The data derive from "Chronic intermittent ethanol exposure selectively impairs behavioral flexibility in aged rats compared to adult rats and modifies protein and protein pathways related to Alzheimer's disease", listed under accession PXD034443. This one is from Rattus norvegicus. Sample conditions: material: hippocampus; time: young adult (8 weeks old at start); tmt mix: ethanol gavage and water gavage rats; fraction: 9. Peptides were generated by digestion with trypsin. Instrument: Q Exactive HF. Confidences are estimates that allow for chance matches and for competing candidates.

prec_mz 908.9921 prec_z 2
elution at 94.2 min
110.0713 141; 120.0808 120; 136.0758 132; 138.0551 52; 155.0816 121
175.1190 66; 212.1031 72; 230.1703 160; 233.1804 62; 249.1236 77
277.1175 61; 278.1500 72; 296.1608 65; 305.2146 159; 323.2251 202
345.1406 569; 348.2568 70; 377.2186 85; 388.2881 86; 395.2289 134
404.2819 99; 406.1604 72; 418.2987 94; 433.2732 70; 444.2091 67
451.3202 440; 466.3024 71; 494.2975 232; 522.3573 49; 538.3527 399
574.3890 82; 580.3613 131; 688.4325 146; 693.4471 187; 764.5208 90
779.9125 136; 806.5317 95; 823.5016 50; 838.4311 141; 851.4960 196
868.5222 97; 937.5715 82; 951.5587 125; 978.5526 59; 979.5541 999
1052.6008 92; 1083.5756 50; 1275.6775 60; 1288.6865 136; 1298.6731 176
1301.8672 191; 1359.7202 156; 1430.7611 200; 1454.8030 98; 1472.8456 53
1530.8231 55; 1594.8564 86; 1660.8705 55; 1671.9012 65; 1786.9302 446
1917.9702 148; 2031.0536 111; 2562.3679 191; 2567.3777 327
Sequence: [TMTpro]-VGINYQPPTVVPGGD (prob. 99%)
Chemical formula: C76[13C]7H130N18[15N]2O25
Error: +0.3 ppm
Bond coverage: 7 of 14
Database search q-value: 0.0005
Measured neutral mass: 1815.970 Da
Cleavage: one end was not made by the enzyme
Fragment matches:
| m/z | ion |
|---|---|
| 136.0758 | imm. Y |
| 212.1031 | internal PGG |
| 278.1500 | internal PPT-H2O |
| 296.1608 | internal PPT |
| 305.2146 | intact tag |
| 345.1406 | y4 |
| 395.2289 | internal PPTV |
| 404.2819 | b1 |
| 444.2091 | y5 |
| 494.2975 | internal PPTVV |
| 574.3890 | b3 |
| 688.4325 | b4 |
| 823.5016 | a5 |
| 838.4311 | y9 |
| 851.4960 | b5 |
| 951.5587 | a6 |
| 979.5541 | b6 |
| 1472.8456 | b11 |